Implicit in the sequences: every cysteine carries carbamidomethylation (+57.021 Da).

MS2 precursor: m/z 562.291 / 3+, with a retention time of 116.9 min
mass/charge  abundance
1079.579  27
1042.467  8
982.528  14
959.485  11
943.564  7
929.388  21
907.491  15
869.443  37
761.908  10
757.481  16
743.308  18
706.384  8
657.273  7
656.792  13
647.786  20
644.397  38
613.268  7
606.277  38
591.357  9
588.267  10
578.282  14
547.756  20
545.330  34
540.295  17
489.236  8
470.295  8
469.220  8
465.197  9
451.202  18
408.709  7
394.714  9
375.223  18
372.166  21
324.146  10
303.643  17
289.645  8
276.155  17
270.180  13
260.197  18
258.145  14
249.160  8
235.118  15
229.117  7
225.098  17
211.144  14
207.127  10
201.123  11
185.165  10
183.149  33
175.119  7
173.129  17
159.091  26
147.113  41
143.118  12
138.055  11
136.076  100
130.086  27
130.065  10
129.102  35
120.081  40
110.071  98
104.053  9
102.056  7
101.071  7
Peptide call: HSFPHPLYN[Deamidated]MSLLK
Estimated probability: 99%
PTMs: deamidation on N9
Calculated mass: 1683.8443 Da
Explained intensity: 64%
Bonds covered: 11 of 13
Protein: Kallikrein-2 (KLK2, P20151)
Location: 94-107
Protein's organism: Homo sapiens
Observed mass: 1683.851 Da
Order not shown by the fragments: H1-S2, M10-S11
Assigned peaks:
mz,ion
104.053,imm(M)
110.071,imm(H)
120.081,imm(F)
129.102,y1-H2O
130.086,y1-NH3
136.076,imm(Y)
147.113,y1
173.129,int. SL-CO
183.149,int. PL-CO
201.123,int. SL
211.144,int. PL
225.098,b2
235.118,int. PH
260.197,y2
303.643,b5++
372.166,b3
408.709,b7++
469.220,b4
489.236,int. PLYN[Deamidated]
540.295,y9++
547.756,b9++
578.282,a5
588.267,b5-H2O
591.357,y5
606.277,b5
647.786,b11-H2O++
656.792,b11++
706.384,y6
869.443,y7
982.528,y8
1079.579,y9

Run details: The sample was sourced from Homo sapiens. Recorded for this sample: material: prostate tissue, FFPE radical prostatectomy; extract: whole cell protein extract, FASP digest; method: super-SILAC spike-in, SAX fractionation, Q Exactive. The peptide ions were fragmented by HCD.